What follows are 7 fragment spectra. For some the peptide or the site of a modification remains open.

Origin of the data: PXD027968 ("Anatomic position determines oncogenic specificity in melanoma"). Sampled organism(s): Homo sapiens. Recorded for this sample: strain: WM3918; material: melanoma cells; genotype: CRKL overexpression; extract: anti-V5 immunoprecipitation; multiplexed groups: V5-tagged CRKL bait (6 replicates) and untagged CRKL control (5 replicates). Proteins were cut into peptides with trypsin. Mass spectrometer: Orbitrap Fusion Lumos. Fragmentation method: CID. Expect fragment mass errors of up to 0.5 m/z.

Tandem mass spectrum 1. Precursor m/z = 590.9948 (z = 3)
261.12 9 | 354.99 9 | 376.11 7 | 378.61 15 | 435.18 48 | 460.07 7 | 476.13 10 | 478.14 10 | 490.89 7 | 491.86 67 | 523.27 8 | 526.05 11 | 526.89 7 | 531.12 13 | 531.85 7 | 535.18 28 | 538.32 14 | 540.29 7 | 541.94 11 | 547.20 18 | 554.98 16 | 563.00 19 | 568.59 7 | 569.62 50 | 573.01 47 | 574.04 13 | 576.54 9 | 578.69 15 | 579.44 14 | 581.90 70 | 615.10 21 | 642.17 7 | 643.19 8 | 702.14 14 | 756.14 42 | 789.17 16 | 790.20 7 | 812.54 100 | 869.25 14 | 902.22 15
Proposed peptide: [TMT6plex]-ADLNIILSSPEQLE [fairly confident, 90%]
Theoretical neutral mass: 1769.9614 Da
Measured neutral mass: 1769.963 Da
Fragment matches:
261.12 9 ? | 354.99 9 ? | 376.11 7 ? | 378.61 15 ? | 435.18 48 b6^2 | 460.07 7 ? | 476.13 10 ? | 478.14 10 ? | 490.89 7 ? | 491.86 67 b7^2 | 523.27 8 ? | 526.05 11 ? | 526.89 7 ? | 531.12 13 ? | 531.85 7 ? | 535.18 28 b8^2 | 538.32 14 ? | 540.29 7 ? | 541.94 11 ? | 547.20 18 ? | 554.98 16 ? | 563.00 19 ? | 568.59 7 ? | 569.62 50 b9-H2O^2 | 573.01 47 ? | 574.04 13 ? | 576.54 9 ? | 578.69 15 b9^2 | 579.44 14 ? | 581.90 70 ? | 615.10 21 y5 | 642.17 7 ? | 643.19 8 b4 | 702.14 14 y6 | 756.14 42 b12^2 or b5 | 789.17 16 y7 | 790.20 7 y7 13C | 812.54 100 b13^2 | 869.25 14 b6 | 902.22 15 y8

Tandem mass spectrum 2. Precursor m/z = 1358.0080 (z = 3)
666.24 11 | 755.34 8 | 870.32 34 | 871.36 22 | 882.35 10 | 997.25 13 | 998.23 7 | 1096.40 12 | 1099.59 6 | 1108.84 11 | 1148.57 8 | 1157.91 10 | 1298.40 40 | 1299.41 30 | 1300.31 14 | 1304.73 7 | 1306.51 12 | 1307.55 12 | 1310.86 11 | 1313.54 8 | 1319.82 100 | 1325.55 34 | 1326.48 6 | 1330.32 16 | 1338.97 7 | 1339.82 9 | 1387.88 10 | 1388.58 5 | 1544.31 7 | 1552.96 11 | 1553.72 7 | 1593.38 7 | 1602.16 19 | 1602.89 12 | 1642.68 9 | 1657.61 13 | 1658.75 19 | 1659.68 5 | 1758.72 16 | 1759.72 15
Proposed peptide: [TMT6plex]-GIQNIDPESDPYVTPGSVLGGTATS[Phospho]PIVDTDHQLLR [leaning, 65%] / [TMT6plex]-GIQNIDPESDPYVTPGS[Phospho]VLGGTATSPIVDTDHQLLR [doubtful, 10%]
Measured neutral mass: 4071.002 Da
Fragment matches (top candidate):
666.24 11 y5 | 755.34 8 b5 | 870.32 34 b6 | 871.36 22 b6 13C | 882.35 10 y7 | 997.25 13 y8 | 998.23 7 y8 13C | 1096.40 12 y9 or b8 | 1099.59 6 ? | 1108.84 11 y21^2 | 1148.57 8 y22-H2O^2 | 1157.91 10 y22^2 | 1298.40 40 b10 | 1299.41 30 b10 13C | 1300.31 14 ? | 1304.73 7 ? | 1306.51 12 y11 | 1307.55 12 ? | 1310.86 11 ? | 1313.54 8 ? | 1319.82 100 ? | 1325.55 34 p-H3PO4^3 | 1326.48 6 ? | 1330.32 16 ? | 1338.97 7 y25^2 | 1339.82 9 ? | 1387.88 10 y26^2 | 1388.58 5 ? | 1544.31 7 y29-H2O^2 | 1552.96 11 y29^2 or y30-H3PO4^2 | 1553.72 7 ? | 1593.38 7 ? | 1602.16 19 y30^2 | 1602.89 12 ? | 1642.68 9 ? | 1657.61 13 b13 | 1658.75 19 ? | 1659.68 5 ? | 1758.72 16 b14 | 1759.72 15 b14 13C

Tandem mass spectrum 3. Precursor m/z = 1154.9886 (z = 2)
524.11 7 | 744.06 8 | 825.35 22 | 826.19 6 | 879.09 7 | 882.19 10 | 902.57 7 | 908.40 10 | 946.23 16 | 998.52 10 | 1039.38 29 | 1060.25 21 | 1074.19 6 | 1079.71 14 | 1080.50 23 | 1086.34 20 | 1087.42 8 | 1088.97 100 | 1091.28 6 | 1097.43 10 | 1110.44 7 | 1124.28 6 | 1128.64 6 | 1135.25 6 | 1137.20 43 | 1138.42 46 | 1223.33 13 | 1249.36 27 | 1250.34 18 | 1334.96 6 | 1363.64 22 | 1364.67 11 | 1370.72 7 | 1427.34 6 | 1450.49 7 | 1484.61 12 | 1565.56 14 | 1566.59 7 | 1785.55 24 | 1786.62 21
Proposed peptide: [TMT6plex]-GFGGGGYGGFYNSDGYGGNYN [fairly confident, 90%]
Theoretical neutral mass: 2307.9660 Da
Measured neutral mass: 2307.963 Da
Fragment matches:
524.11 7 y5 | 744.06 8 y7 | 825.35 22 b7 | 826.19 6 b7 13C | 879.09 7 ? | 882.19 10 b8 | 902.57 7 ? | 908.40 10 ? | 946.23 16 y9 | 998.52 10 ? | 1039.38 29 ? | 1060.25 21 y10 | 1074.19 6 ? | 1079.71 14 ? | 1080.50 23 ? | 1086.34 20 b10 | 1087.42 8 b10 13C | 1088.97 100 ? | 1091.28 6 ? | 1097.43 10 ? | 1110.44 7 ? | 1124.28 6 ? | 1128.64 6 ? | 1135.25 6 ? | 1137.20 43 ? | 1138.42 46 ? | 1223.33 13 y11 | 1249.36 27 b11 | 1250.34 18 b11 13C | 1334.96 6 ? | 1363.64 22 b12 | 1364.67 11 b12 13C | 1370.72 7 ? | 1427.34 6 y13 | 1450.49 7 b13 | 1484.61 12 y14 | 1565.56 14 b14 | 1566.59 7 b14 13C | 1785.55 24 b16 | 1786.62 21 b16 13C

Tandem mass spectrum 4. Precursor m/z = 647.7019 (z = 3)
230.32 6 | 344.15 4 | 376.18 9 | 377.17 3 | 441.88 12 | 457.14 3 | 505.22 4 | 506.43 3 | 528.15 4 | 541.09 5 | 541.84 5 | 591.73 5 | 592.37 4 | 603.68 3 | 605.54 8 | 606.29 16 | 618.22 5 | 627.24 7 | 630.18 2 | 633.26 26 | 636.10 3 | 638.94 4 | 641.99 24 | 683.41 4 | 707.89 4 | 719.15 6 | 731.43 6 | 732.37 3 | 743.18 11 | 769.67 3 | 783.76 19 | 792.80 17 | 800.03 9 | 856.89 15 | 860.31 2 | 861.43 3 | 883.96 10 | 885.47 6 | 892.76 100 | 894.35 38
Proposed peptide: [TMT6plex]-NLATTVTEEILEK[TMT6plex] + a sodium ion in place of a proton (+21.982 Da) (site open) [fairly confident, 90%]
Measured neutral mass: 1940.084 Da
Fragment matches:
230.32 6 ? | 344.15 4 b1 | 376.18 9 y1 | 377.17 3 y1 13C | 441.88 12 y5^2 | 457.14 3 b2 | 505.22 4 y2 | 506.43 3 ? | 528.15 4 b3 | 541.09 5 ? | 541.84 5 ? | 591.73 5 ? | 592.37 4 ? | 603.68 3 ? | 605.54 8 ? | 606.29 16 y8^2 or b9^2 | 618.22 5 y3 | 627.24 7 ? | 630.18 2 ? | 633.26 26 ? | 636.10 3 ? | 638.94 4 ? | 641.99 24 p-H2O^3 | 683.41 4 ? | 707.89 4 ? | 719.15 6 ? | 731.43 6 y4 | 732.37 3 y4 13C | 743.18 11 y11^2 | 769.67 3 ? | 783.76 19 b12^2 | 792.80 17 ? | 800.03 9 ? | 856.89 15 ? | 860.31 2 ? | 861.43 3 ? | 883.96 10 ? | 885.47 6 ? | 892.76 100 ? | 894.35 38 ?

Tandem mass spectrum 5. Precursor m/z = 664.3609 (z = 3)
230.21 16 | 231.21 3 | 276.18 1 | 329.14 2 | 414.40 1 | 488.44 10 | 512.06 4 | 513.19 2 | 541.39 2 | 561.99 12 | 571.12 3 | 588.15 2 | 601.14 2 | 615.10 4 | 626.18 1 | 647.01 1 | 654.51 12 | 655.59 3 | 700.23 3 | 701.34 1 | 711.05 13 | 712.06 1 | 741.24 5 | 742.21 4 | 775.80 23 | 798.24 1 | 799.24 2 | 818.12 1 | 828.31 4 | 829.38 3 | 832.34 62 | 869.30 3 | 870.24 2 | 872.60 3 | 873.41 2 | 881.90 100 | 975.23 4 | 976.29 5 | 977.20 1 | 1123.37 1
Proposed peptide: [TMT6plex]-EEIVQFFQGLEIVPN [fairly confident, 90%]
Theoretical neutral mass: 1990.0614 Da
Measured neutral mass: 1990.061 Da
Fragment matches:
230.21 16 ? | 231.21 3 ? | 276.18 1 ? | 329.14 2 y3 | 414.40 1 ? | 488.44 10 b6^2 | 512.06 4 ? | 513.19 2 ? | 541.39 2 ? | 561.99 12 b7^2 | 571.12 3 y5 | 588.15 2 ? | 601.14 2 b3 | 615.10 4 ? | 626.18 1 ? | 647.01 1 ? | 654.51 12 b9^2 | 655.59 3 ? | 700.23 3 b4 | 701.34 1 b4 13C | 711.05 13 b10^2 | 712.06 1 ? | 741.24 5 y7 | 742.21 4 ? | 775.80 23 b11^2 | 798.24 1 ? | 799.24 2 ? | 818.12 1 ? | 828.31 4 b5 | 829.38 3 ? | 832.34 62 b12^2 | 869.30 3 y8 | 870.24 2 ? | 872.60 3 ? | 873.41 2 ? | 881.90 100 b13^2 | 975.23 4 b6 | 976.29 5 ? | 977.20 1 ? | 1123.37 1 ?

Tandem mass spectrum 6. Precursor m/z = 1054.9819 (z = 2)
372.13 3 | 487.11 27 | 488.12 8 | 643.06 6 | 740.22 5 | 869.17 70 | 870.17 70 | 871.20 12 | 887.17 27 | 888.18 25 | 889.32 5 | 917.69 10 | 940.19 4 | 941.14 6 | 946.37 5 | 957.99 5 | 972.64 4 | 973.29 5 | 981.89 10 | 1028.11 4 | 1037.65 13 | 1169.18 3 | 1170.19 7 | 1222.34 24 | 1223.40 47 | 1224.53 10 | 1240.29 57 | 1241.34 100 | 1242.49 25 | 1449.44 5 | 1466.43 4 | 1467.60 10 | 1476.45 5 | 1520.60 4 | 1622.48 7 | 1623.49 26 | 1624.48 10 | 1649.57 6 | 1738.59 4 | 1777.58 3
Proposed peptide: [TMT6plex]-AADPPAENSSAPEAE[Dehydrated]QGGAE [doubtful, 35%]
Measured neutral mass: 2107.949 Da
Fragment matches:
372.13 3 b2 | 487.11 27 b3 | 488.12 8 b3 13C | 643.06 6 y7 | 740.22 5 ? | 869.17 70 y9 | 870.17 70 ? | 871.20 12 ? | 887.17 27 ? | 888.18 25 ? | 889.32 5 ? | 917.69 10 ? | 940.19 4 y10 | 941.14 6 ? | 946.37 5 ? | 957.99 5 ? | 972.64 4 ? | 973.29 5 ? | 981.89 10 ? | 1028.11 4 ? | 1037.65 13 ? | 1169.18 3 ? | 1170.19 7 ? | 1222.34 24 b11-H2O | 1223.40 47 b11-NH3 | 1224.53 10 b11-NH3 13C | 1240.29 57 b11 | 1241.34 100 ? | 1242.49 25 ? | 1449.44 5 b13-NH3 | 1466.43 4 b13 | 1467.60 10 ? | 1476.45 5 ? | 1520.60 4 b14-NH3 | 1622.48 7 y17 | 1623.49 26 ? | 1624.48 10 ? | 1649.57 6 ? | 1738.59 4 ? | 1777.58 3 ?

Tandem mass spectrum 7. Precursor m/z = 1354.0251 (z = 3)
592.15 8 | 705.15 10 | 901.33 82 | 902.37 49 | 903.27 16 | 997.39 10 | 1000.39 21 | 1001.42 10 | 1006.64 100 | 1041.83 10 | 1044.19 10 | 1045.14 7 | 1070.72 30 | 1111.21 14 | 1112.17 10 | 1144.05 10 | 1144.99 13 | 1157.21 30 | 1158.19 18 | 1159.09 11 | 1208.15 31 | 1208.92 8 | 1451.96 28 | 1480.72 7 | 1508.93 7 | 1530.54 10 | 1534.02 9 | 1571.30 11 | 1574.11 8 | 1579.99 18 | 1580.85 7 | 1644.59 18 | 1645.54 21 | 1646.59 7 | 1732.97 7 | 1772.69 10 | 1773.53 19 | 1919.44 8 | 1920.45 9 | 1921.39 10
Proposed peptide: [TMT6plex]-NGQESGLEIGTDTIQFGAPASNGNENEVVPVLSEK[TMT6plex] selected as M+1 [fairly confident, 90%]
Theoretical neutral mass: 4058.0486 Da
Measured neutral mass: 4059.053 Da (M+1 peak)
Fragment matches:
592.15 8 y3 | 705.15 10 y4 | 901.33 82 y6 | 902.37 49 y6 13C | 903.27 16 ? | 997.39 10 y17-H2O^2 | 1000.39 21 y7 | 1001.42 10 y7 13C | 1006.64 100 y17^2 | 1041.83 10 y18^2 | 1044.19 10 b8 | 1045.14 7 b8 13C | 1070.72 30 y19^2 | 1111.21 14 ? | 1112.17 10 ? | 1144.05 10 y20^2 | 1144.99 13 ? | 1157.21 30 b9 | 1158.19 18 b9 13C | 1159.09 11 ? | 1208.15 31 y21^2 | 1208.92 8 ? | 1451.96 28 y26^2 | 1480.72 7 b27^2 | 1508.93 7 ? | 1530.54 10 b28^2 | 1534.02 9 ? | 1571.30 11 ? | 1574.11 8 ? | 1579.99 18 b29^2 | 1580.85 7 ? | 1644.59 18 b14 | 1645.54 21 b14 13C | 1646.59 7 ? | 1732.97 7 ? | 1772.69 10 b15 | 1773.53 19 ? | 1919.44 8 ? | 1920.45 9 ? | 1921.39 10 ?